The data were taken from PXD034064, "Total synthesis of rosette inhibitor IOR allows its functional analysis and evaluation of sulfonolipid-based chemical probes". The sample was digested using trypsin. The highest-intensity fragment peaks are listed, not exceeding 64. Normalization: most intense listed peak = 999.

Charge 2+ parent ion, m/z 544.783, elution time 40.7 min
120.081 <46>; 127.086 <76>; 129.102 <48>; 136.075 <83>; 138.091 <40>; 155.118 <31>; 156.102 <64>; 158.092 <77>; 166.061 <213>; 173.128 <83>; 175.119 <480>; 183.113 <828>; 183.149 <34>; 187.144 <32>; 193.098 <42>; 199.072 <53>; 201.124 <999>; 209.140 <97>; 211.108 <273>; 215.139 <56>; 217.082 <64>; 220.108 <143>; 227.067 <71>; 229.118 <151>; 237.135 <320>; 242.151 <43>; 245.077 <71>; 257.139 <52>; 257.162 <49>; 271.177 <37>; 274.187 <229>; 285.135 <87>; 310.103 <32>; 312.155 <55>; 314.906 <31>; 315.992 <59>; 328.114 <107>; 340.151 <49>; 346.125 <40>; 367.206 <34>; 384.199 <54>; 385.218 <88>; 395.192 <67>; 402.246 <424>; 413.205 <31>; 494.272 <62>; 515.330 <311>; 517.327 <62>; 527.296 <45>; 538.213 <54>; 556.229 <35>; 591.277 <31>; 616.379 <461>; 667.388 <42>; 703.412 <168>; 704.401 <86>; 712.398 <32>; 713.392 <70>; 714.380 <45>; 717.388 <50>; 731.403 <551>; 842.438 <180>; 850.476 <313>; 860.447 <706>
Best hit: EVEDTLQVR
Certainty: very strong
PTMs: none
Chemical formula: C45H77N13O18
Calculated monoisotopic mass: 1087.5510 Da
Share of listed intensity explained: 61%
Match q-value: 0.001
Protein's organism: Salpingoeca rosetta
Precursor neutral mass: 1087.551 Da
Order not fixed by the main ion series: E1-V2
Ions assigned: 158.09 -> y1-NH3; 175.12 -> y1; 187.14 -> int TL-CO; 199.07 -> int DT-H2O; 201.12 -> a2; 211.11 -> b2-H2O; 215.14 -> int TL; 217.08 -> int DT; 227.07 -> int ED-H2O; 229.12 -> b2; 242.15 -> int LQ; 245.08 -> int ED; 257.16 -> y2-NH3; 274.19 -> y2; 328.11 -> int EDT-H2O; 340.15 -> b3-H2O; 346.13 -> int EDT; 385.22 -> y3-NH3; 402.25 -> y3; 515.33 -> y4; 556.23 -> b5-H2O; 616.38 -> y5; 713.39 -> y6-H2O; 714.38 -> y6-NH3; 731.40 -> y6; 842.44 -> y7-H2O; 860.45 -> y7